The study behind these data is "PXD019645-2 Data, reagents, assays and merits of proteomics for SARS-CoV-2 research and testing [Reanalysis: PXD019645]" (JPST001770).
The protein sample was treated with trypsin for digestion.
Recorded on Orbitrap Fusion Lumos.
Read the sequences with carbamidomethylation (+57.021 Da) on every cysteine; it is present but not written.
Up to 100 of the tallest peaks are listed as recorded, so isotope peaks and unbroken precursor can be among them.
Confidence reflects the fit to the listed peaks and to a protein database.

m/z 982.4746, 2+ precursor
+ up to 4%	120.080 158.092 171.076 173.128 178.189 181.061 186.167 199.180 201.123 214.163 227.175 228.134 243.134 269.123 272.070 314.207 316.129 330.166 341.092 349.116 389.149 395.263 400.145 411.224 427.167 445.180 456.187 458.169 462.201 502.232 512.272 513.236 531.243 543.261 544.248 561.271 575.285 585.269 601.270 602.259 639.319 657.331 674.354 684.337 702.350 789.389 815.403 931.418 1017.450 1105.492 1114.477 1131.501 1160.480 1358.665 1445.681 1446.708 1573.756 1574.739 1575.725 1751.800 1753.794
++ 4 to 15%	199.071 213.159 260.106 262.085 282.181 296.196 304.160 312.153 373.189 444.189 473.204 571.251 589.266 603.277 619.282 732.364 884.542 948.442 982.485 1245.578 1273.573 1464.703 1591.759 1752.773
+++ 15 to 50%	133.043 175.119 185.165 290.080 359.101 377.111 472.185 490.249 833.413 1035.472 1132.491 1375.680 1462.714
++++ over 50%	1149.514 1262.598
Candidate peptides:
1. LVCESLINSDTLEWER (0.99)
Modified residues: only the fixed ones
Calculated monoisotopic mass: 1962.9357 Da
Precursor error: -0.5 ppm
Explained intensity: 81%
Bond coverage: 13 of 15
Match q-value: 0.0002
Observed mass: 1962.935 Da
Stretches of unproven order: L1-V2, E13-W14
Annotation:
m/z 1149.514: y_9
m/z 1262.598: y_10
m/z 833.413: y_6
m/z 359.101: internal CES-H2O
m/z 1462.714: y_12
m/z 1035.472: y_8
m/z 290.080: internal CE
m/z 377.111: internal CES
m/z 1375.680: y_11
m/z 133.043: imm. C(cam)
m/z 185.165: a_2
m/z 175.119: y_1
m/z 1132.491: y_9-NH3
m/z 373.189: b_3
m/z 948.442: y_7
m/z 1591.759: y_13
m/z 213.159: b_2
m/z 619.282: y_4
m/z 262.085: internal CE-CO
m/z 1245.578: y_10-NH3
m/z 732.364: y_5
m/z 571.251: b_5-H2O
m/z 304.160: y_2
m/z 589.266: b_5
m/z 296.196: internal SLI-H2O
m/z 260.106: internal VC
m/z 312.153: internal ESL-H2O
m/z 1751.800: y_14
m/z 702.350: b_6
m/z 502.232: b_4
m/z 1131.501: y_9-H2O
m/z 815.403: y_6-H2O
m/z 389.149: internal VCE
m/z 201.123: internal SL
m/z 684.337: b_6-H2O
m/z 330.166: internal ESL
m/z 314.207: internal SLI
m/z 173.128: internal SL-CO
m/z 1445.681: y_12-NH3
m/z 272.070: internal CE-H2O
m/z 243.134: internal LE
m/z 186.167: a_2 M+1
m/z 1574.739: y_13-NH3
m/z 561.271: a_5
m/z 674.354: a_6
m/z 316.129: internal EW
m/z 931.418: y_7-NH3
m/z 227.175: internal LI
m/z 158.092: y_1-NH3
m/z 601.270: y_4-H2O
m/z 1358.665: y_11-NH3
m/z 1573.756: y_13-H2O
m/z 602.259: y_4-NH3
m/z 199.180: internal LI-CO
m/z 214.163: b_2 M+1
m/z 228.134: internal IN